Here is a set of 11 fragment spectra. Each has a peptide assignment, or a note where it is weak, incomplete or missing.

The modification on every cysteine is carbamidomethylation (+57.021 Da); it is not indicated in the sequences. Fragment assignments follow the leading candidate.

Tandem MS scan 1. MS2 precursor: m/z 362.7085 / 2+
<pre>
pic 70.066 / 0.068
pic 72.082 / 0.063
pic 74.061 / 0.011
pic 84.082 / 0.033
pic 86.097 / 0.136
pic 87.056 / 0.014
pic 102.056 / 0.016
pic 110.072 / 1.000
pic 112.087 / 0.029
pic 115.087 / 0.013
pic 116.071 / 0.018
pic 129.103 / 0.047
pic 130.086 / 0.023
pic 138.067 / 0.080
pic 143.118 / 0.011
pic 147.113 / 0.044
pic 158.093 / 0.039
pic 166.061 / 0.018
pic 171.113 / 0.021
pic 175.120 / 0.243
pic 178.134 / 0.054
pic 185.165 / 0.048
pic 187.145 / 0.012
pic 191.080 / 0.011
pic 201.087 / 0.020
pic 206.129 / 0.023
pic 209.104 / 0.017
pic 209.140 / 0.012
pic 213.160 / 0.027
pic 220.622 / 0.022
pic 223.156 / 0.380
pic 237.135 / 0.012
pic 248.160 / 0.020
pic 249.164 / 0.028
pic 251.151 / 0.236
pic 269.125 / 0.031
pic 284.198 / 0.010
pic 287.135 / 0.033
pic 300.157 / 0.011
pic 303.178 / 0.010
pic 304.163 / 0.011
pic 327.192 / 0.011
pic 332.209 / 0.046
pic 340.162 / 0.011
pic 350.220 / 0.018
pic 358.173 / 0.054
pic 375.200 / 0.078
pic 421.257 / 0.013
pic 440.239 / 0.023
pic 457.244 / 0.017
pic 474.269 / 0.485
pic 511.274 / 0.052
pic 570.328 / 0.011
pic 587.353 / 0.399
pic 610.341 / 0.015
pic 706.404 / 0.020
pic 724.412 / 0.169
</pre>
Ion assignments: none
Peptide: unidentified

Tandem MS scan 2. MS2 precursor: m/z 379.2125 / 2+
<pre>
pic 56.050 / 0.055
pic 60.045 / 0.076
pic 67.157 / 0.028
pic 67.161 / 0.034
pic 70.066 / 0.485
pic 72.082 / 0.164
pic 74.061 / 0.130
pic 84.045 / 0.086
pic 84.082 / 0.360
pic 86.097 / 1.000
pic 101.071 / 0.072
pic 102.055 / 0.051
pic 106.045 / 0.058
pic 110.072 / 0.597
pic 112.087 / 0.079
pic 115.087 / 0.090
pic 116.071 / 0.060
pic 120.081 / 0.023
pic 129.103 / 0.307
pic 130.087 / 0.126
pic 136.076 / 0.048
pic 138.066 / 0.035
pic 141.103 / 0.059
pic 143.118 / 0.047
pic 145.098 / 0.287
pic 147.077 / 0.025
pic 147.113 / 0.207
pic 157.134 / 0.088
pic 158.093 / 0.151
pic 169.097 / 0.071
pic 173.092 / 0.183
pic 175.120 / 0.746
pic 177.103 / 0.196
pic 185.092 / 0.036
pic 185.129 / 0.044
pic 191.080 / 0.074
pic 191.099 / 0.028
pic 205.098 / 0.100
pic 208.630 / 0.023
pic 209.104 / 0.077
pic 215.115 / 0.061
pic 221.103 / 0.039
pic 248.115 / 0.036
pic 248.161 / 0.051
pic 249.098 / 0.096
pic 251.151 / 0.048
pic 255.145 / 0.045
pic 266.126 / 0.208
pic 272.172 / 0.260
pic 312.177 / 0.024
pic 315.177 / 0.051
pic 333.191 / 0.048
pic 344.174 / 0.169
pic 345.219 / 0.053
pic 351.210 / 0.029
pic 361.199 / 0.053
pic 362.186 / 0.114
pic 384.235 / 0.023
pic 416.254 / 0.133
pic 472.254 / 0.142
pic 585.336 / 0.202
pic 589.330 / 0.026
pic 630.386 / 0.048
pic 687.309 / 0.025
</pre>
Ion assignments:
- y1 +R, 175.120
- y2 +P, 272.172
- y4 +AE, 472.254
- y5 +L, 585.336
- b2 +TA, 173.092
- y1-NH3, 158.093
- y2-NH3, 255.145
- a1, 74.061
- a2, 145.098
- internal AL-CO, 157.134
- internal AL, 185.129
- imm P, 70.066
- imm E-H2O, 84.045
- imm L/I, 86.097
- imm E, 102.055
- imm R-NH3, 112.087
Peptide: TALAEPR
How sure: toss-up

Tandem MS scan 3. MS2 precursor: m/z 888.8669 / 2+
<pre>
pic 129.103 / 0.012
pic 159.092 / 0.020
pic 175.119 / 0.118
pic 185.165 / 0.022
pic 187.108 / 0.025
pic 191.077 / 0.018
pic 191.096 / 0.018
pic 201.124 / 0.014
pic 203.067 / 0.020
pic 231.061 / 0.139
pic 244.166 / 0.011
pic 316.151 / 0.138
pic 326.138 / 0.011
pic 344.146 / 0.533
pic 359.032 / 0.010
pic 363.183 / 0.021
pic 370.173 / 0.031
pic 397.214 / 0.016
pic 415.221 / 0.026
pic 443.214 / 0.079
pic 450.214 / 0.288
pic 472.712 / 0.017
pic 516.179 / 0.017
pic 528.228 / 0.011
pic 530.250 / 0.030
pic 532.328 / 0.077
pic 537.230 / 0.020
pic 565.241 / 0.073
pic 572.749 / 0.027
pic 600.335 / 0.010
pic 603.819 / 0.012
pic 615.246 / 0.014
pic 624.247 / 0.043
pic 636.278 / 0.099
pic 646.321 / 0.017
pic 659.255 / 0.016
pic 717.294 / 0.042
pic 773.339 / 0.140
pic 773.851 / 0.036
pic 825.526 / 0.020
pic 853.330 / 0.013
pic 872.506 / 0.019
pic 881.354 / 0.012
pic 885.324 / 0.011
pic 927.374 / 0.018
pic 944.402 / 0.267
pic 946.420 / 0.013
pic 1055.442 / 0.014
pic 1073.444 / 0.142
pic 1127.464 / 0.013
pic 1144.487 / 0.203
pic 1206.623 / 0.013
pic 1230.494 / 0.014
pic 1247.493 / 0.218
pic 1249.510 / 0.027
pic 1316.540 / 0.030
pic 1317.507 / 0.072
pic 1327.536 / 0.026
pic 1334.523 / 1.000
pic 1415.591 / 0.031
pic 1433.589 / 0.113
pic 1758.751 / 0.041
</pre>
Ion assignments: none
Peptide: no reliable match

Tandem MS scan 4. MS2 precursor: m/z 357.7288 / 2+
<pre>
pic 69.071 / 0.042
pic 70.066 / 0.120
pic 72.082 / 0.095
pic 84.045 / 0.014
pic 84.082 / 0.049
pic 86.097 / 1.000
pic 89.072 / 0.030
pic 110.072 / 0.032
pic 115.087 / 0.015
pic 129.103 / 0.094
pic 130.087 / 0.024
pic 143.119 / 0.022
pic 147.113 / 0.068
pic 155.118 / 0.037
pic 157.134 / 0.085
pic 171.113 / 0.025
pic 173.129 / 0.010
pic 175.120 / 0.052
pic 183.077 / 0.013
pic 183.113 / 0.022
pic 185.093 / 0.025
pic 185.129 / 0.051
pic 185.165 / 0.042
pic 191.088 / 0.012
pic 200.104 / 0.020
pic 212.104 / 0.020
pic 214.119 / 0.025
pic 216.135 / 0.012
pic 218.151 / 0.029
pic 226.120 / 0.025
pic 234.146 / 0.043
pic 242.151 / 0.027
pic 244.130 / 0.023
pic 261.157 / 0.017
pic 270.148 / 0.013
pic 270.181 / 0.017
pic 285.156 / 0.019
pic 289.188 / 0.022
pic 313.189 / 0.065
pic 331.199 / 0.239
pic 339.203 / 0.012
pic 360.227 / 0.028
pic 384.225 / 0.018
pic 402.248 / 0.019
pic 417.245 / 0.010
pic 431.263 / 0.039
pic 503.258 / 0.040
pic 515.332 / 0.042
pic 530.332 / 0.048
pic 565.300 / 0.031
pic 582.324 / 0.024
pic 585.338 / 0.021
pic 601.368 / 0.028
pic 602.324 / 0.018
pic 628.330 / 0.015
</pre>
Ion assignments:
- y1 +K, 147.113
- y2 +A, 218.151
- y3 +A, 289.188
- y4 +A, 360.227
- y5 +A, 431.263
- y5 2+, 216.135
- y6 +V, 530.332
- y7 +A, 601.368
- b2 +LA, 185.129
- y1-H2O, 129.103
- y1-NH3, 130.087
- a2, 157.134
- internal AV-CO, 143.119
- internal AV, 171.113
- internal AAA, 214.119
- internal AVA, 242.151
- internal AAAA, 285.156
- internal AVAA, 313.189
- imm V, 72.082
- imm K-NH3, 84.082
- imm L/I, 86.097
Peptide: LAVAAAAK
How sure: very likely
PTMs: none; Calculated mass: 713.4436 Da; Bonds covered: 7 of 7; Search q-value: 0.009; Protein: D-lactate dehydrogenase (cytochrome) (SRIMR7_04535, A0ABY3YUR1); Protein positions: 679-686; Organism: Streptomyces rimosus

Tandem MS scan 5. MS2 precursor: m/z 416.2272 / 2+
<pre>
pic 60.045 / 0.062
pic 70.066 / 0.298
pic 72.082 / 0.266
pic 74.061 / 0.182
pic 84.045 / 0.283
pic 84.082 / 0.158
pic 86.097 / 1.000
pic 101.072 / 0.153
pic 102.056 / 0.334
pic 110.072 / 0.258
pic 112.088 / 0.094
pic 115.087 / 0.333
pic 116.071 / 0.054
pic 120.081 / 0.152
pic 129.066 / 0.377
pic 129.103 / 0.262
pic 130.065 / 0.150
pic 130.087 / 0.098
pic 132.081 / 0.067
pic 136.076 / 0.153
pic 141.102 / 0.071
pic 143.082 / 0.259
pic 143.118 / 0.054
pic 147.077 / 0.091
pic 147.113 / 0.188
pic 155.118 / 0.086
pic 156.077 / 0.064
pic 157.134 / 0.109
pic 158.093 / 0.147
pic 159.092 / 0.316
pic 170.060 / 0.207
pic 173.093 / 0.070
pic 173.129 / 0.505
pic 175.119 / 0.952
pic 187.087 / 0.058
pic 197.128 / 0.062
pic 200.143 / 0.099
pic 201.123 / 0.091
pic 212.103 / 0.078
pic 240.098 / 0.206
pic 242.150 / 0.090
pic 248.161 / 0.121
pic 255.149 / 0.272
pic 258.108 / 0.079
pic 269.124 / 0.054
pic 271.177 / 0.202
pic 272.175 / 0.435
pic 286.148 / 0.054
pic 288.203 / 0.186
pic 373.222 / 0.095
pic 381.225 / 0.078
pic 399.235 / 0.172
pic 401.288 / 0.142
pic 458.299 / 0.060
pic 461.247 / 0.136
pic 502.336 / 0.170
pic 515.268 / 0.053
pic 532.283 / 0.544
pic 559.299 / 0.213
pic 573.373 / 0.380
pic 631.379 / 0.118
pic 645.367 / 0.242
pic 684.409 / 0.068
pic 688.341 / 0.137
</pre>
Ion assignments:
- y1 +R, 175.119
- y4 +GTQ, 461.247
- y5 +A, 532.283
- y6 +L, 645.367
- y1-NH3, 158.093
- y2-NH3, 286.148
- a2, 272.175
- internal LAG, 242.150
- imm T, 74.061
- imm Q-NH3, 84.045
- imm L/I, 86.097
- imm Q, 101.072
- imm R-NH3, 112.088
- imm W, 159.092
Peptide: WLAGTQR
How sure: likely

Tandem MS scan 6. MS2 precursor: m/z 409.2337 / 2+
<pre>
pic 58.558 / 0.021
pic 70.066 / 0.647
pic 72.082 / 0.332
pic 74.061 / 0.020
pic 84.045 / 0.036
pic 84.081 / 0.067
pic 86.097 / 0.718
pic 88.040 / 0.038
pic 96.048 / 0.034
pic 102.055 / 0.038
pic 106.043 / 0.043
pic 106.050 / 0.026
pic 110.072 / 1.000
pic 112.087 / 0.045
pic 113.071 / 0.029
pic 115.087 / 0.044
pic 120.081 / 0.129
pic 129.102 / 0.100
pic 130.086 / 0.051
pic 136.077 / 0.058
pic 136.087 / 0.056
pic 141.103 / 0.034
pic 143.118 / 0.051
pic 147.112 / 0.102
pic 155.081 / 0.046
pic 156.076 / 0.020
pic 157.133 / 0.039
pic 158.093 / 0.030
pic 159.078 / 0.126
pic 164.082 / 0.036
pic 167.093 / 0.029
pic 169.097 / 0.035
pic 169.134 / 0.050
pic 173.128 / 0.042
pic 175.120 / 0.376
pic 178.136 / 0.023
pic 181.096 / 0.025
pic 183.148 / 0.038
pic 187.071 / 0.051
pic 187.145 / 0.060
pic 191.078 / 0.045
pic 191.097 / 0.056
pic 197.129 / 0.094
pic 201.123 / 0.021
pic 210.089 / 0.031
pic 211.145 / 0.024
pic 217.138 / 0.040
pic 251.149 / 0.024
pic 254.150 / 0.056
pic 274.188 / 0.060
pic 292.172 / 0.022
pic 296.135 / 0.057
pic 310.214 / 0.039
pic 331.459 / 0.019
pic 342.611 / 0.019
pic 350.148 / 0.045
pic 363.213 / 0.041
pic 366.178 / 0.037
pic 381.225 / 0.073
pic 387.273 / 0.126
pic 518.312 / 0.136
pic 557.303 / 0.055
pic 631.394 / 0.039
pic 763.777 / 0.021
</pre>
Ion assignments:
- y1 +R, 175.120
- y2 +V, 274.188
- y3 +L, 387.273
- y4 +M, 518.312
- y5 +L, 631.394
- b2 +DA, 187.071
- y1-NH3, 158.093
- y4-NH3 2+, 251.149
- a1, 88.040
- a2, 159.078
- imm V, 72.082
- imm L/I, 86.097
- imm R-NH3, 112.087
Peptide: DALMLVR
How sure: likely

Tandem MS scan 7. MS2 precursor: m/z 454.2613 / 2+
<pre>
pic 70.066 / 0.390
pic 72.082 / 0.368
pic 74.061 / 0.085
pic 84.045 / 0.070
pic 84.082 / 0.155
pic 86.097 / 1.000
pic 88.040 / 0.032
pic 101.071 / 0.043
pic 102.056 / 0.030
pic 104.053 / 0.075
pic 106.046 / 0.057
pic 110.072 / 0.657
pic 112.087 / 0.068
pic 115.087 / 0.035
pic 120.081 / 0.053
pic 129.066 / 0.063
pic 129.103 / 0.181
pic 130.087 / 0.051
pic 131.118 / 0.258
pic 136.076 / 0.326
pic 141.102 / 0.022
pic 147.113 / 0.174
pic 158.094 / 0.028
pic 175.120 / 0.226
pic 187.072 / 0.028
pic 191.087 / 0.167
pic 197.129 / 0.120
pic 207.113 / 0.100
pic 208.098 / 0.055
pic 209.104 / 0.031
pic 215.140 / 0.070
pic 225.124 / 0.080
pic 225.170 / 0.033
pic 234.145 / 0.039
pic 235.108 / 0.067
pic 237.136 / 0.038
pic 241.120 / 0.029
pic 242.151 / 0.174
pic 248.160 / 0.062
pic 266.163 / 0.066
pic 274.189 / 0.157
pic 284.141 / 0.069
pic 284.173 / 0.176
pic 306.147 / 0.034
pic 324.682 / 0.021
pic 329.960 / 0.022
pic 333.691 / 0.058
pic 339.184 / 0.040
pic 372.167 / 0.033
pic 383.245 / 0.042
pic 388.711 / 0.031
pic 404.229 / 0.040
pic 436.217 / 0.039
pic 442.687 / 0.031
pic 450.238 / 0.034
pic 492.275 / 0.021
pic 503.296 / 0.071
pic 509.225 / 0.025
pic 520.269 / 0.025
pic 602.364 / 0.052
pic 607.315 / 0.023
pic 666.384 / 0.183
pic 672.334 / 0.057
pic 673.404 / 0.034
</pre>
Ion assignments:
- y1 +K, 147.113
- y2 +H, 284.173
- y3 +V, 383.245
- y5 +PW, 666.384
- y5 2+, 333.691
- b2 +LQ, 242.151
- y1-H2O, 129.103
- y1-NH3, 130.087
- y2-H2O, 266.163
- b2-NH3, 225.124
- internal VH, 237.136
- internal PW, 284.141
- internal PWVH, 520.269
- imm P, 70.066
- imm V, 72.082
- imm Q-NH3, 84.045
- imm K-NH3, 84.082
- imm L/I, 86.097
- imm Q, 101.071
- imm H, 110.072
Peptide: LQPWVHK
How sure: long shot

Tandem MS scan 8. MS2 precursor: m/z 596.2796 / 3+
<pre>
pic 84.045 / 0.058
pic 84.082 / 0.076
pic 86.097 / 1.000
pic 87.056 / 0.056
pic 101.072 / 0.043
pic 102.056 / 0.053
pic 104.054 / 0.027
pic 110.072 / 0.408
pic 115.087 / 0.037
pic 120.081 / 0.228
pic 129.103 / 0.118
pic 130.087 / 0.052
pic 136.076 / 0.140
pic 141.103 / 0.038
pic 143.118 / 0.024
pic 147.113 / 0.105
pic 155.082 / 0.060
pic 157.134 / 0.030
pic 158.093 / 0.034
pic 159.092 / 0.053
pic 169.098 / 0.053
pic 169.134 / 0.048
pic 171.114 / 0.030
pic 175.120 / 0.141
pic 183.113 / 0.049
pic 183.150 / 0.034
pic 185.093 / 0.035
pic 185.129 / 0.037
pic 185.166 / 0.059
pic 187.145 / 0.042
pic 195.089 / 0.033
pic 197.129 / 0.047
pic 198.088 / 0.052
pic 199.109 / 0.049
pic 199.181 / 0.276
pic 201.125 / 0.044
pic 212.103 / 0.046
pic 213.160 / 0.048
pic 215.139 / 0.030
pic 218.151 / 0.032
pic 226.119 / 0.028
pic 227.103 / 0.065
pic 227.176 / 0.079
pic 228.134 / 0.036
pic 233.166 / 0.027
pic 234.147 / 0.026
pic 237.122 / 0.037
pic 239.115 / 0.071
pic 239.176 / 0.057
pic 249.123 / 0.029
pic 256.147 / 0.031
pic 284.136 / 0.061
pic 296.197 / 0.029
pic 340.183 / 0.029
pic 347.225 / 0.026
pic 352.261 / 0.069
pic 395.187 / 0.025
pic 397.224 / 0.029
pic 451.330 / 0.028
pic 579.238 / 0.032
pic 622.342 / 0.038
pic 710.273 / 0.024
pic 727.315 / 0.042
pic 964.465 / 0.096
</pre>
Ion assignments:
- y1 +K, 147.113
- y2 +S, 234.147
- y6, 727.315
- b2 +TI, 215.139
- y1-H2O, 129.103
- y1-NH3, 130.087
- b2-H2O, 197.129
- a2, 187.145
- imm K-NH3, 84.082
- imm L/I, 86.097
- imm N, 87.056
- imm Y, 136.076
Peptide: TINGVNYNSPTYDNSK
How sure: long shot

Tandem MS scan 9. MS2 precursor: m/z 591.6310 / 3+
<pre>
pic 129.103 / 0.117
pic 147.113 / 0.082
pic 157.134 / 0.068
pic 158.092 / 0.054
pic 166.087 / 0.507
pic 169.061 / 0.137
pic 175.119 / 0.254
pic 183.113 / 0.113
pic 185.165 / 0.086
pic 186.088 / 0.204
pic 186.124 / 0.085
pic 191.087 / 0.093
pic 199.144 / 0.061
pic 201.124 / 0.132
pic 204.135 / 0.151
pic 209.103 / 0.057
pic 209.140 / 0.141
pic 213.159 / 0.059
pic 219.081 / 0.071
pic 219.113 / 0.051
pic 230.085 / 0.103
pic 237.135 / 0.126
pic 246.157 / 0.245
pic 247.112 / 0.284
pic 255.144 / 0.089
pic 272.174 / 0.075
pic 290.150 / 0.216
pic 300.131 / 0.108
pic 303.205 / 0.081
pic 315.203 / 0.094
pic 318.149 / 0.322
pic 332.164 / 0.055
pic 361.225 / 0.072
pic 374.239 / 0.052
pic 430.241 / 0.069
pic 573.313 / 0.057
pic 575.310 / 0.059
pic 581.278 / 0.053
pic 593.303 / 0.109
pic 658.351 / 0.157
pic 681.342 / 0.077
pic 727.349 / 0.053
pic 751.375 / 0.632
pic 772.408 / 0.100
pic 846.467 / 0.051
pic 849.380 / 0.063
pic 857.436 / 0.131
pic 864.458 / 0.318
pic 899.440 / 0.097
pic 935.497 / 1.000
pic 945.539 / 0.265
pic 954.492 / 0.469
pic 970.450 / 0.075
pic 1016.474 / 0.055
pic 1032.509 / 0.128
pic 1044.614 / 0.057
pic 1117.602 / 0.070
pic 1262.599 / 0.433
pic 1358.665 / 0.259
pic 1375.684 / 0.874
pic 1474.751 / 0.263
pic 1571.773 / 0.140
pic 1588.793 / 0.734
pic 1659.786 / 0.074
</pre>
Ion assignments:
- y1 +R, 175.119
- y6, 658.351
- b9, 1016.474
- y1-NH3, 158.092
Peptide: RLSGDTEEQVPGTDLR
How sure: toss-up

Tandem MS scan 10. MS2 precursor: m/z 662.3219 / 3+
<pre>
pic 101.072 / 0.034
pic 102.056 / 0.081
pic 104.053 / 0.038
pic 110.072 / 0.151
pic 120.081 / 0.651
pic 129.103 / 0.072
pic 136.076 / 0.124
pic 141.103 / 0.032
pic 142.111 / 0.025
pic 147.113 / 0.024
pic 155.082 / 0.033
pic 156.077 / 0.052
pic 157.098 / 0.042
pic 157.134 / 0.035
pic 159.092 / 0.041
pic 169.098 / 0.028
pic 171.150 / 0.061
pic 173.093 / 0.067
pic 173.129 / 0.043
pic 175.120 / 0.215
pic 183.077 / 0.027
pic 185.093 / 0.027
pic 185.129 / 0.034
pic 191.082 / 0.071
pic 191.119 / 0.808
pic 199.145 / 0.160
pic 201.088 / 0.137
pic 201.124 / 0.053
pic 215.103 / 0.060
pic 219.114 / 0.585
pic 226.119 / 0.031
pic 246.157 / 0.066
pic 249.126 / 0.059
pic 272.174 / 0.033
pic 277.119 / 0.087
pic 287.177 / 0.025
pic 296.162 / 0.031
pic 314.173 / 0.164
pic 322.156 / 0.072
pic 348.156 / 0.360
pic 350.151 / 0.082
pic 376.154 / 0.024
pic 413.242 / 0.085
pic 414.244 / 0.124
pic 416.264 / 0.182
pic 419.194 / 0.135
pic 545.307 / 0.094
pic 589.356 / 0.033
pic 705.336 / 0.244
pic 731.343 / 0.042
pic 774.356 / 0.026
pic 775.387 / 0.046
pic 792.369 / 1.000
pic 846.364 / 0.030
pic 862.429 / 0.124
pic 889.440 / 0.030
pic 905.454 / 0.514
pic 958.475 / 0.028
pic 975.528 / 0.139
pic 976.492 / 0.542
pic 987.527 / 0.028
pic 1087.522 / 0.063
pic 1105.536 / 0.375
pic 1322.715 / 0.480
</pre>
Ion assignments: none
Peptide: unassigned

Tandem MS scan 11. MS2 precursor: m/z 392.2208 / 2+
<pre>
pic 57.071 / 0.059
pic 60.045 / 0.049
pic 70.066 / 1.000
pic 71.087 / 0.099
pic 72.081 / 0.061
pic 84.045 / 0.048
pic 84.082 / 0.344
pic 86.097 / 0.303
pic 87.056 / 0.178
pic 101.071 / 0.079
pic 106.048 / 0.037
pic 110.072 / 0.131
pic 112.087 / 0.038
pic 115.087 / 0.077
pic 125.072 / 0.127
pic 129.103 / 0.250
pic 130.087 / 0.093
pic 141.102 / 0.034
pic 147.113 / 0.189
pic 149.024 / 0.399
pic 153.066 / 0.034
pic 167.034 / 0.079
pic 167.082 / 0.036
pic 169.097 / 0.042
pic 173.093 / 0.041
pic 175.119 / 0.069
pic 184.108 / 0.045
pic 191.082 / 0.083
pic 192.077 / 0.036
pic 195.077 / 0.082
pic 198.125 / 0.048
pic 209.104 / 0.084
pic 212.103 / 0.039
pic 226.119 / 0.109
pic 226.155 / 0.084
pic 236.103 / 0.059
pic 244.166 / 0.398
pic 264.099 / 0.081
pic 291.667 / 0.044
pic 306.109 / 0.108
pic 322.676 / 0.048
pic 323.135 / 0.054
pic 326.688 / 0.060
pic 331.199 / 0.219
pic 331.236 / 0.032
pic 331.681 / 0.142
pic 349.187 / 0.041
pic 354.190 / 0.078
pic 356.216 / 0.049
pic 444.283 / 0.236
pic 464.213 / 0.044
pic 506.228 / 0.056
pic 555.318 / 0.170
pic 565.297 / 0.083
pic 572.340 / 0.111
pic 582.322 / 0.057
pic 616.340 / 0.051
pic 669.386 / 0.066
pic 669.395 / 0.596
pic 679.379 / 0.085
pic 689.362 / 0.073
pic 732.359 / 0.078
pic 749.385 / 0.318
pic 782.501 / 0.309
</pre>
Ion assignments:
- y1 +K, 147.113
- y2 +P, 244.166
- y3 +S, 331.199
- y4 +L, 444.283
- y5 +Q, 572.340
- y6 +P, 669.395
- b2 +NP, 212.103
- y1-H2O, 129.103
- y1-NH3, 130.087
- y2-H2O, 226.155
- y5-NH3, 555.318
- y6-NH3 2+, 326.688
- b2-NH3, 195.077
- b3-NH3, 323.135
- a1, 87.056
- a2, 184.108
- internal PQ-CO, 198.125
- internal PQ, 226.119
- imm S, 60.045
- imm P, 70.066
- imm Q-NH3, 84.045
- imm K-NH3, 84.082
- imm L/I, 86.097
- imm Q, 101.071
Peptide: NPQLSPK
How sure: near certain
PTMs: none; Calculated mass: 782.4287 Da; Bonds covered: 6 of 6; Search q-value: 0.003; Protein: Glycine--tRNA ligase (glyQS, A0ABY3Z8X4); Protein positions: 375-381; Organism: Streptomyces rimosus

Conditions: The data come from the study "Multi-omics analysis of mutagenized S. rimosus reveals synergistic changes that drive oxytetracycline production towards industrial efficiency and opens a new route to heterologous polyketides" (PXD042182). organism=Streptomyces rimosus subsp. rimosus. The digesting enzyme was trypsin. Mass spectrometer: Q Exactive HF. Processing: isotope clusters collapsed and converted to charge 1; other peaks left as measured.